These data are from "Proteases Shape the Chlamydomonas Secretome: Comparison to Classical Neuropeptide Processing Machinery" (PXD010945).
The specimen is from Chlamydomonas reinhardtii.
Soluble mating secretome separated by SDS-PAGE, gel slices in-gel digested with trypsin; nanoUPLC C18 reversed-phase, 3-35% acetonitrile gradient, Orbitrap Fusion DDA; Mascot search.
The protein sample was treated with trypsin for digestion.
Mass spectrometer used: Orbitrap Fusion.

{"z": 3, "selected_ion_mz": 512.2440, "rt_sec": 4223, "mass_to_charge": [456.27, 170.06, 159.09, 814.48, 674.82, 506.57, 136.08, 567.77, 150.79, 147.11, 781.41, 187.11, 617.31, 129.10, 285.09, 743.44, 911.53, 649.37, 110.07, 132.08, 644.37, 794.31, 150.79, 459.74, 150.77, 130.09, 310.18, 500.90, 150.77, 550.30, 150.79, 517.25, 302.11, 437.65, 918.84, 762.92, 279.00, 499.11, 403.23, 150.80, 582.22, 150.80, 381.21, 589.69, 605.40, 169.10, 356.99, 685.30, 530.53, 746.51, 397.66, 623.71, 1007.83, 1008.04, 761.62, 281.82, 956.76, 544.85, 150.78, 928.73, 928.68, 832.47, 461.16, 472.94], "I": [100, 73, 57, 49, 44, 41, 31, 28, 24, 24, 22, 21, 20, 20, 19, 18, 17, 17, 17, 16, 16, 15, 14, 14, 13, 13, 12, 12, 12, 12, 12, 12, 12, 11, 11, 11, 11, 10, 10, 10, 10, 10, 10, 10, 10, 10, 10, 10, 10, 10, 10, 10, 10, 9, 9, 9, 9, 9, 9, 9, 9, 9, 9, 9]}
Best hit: WDVTDHGLTEAYK
Match confidence: almost certain, 99%
Chemical formula: C69H99N17O23 | Precursor error: +0.1 ppm | Share of listed intensity explained: 33% | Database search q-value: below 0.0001 | Protein: Uncharacterized protein (CHLRE_11g468377v5, A0A2K3D855) | Position in protein: 41-53 | Species: Chlamydomonas reinhardtii | Observed mass: 1533.710 Da | Order taken from the database: G7-E10
Fragment ions: 110.07 is imm H, 129.10 is y1-H2O, 130.09 is y1-NH3, 136.08 is imm Y, 147.11 is y1, 159.09 is imm W, 302.11 is b2, 310.18 is y2, 381.21 is y3, 459.74 is y8++, 506.57 is parent-NH3+++, 517.25 is y9++, 567.77 is y10++, 617.31 is y11++, 674.82 is y12++, 781.41 is y7